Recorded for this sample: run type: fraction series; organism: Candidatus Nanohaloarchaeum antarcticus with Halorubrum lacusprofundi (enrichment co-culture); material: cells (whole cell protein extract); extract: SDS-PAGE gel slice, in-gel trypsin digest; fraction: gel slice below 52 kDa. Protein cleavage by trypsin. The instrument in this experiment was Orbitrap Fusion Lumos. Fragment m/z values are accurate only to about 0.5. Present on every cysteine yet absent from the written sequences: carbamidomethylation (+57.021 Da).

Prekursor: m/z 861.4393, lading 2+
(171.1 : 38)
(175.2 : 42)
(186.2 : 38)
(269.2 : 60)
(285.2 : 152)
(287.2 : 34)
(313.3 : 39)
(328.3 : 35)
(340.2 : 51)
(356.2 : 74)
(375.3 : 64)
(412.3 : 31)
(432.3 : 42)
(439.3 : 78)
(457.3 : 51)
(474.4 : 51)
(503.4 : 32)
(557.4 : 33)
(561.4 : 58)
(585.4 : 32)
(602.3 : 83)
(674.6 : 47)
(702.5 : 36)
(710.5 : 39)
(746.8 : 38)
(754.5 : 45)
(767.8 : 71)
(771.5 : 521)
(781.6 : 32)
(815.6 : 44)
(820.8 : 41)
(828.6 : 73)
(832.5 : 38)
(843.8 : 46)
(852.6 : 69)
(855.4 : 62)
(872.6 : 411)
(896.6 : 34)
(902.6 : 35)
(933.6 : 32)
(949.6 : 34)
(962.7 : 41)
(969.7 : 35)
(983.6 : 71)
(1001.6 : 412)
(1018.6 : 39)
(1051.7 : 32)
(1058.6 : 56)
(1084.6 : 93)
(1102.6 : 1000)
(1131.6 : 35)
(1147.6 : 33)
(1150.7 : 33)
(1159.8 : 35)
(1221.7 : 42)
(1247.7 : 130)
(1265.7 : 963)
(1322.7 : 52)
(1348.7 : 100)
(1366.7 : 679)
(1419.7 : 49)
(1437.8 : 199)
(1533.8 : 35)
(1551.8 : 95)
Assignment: AVNATYTETPLSVAER (confidence 99%)
PTMs: none | Theoretical neutral mass: 1720.8632 Da | Intensity explained: 80% | Bonds covered: 12 of 15 | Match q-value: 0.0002 | Observed mass: 1720.864 Da | Order not fixed by the main ion series: A1-V2, P10-L11, A14-E15
Fragment matches: y1 (175.2) | y3 (375.3) | y4 (474.4) | y5 (561.4) | y7 (771.5) | y8 (872.6) | y9 (1001.6) | y10 (1102.6) | y11 (1265.7) | y12 (1366.7) | y13 (1437.8) | y14 (1551.8) | b2 (171.1) | b3 (285.2) | b4 (356.2) | y2-NH3 (287.2) | y7-NH3 (754.5) | y8-NH3 (855.4) | y9-H2O (983.6) | y10-H2O (1084.6) | y11-H2O (1247.7) | y12-H2O (1348.7) | y13-H2O (1419.7) | y14-H2O (1533.8) | b5-H2O (439.3) | b6-H2O (602.3) | b8-H2O (832.5) | b9-H2O (933.6) | a4 (328.3) | precursor-H2O^2 (852.6)